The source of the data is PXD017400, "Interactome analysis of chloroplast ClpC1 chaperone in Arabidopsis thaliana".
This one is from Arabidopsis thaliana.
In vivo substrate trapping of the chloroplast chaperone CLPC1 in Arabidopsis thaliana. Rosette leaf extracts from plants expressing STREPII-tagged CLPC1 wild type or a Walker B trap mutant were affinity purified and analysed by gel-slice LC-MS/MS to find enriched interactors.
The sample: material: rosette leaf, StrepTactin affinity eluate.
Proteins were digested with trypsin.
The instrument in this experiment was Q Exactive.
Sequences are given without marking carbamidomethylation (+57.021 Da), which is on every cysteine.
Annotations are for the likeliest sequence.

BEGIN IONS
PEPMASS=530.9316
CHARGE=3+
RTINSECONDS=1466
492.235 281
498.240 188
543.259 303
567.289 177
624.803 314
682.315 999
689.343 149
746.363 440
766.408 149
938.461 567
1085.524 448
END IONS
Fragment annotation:
y10 2+: 543.26
y5: 567.29
y11 2+: 624.80
y12 2+: 682.32
y13 2+: 746.36
y7: 766.41
y9: 938.46
y10: 1085.52
Possible peptides:
  VKDYFGDAKESFGK	99%
Modified residues: none
Error: +0.2 ppm
Cleavages seen: 7 of 13
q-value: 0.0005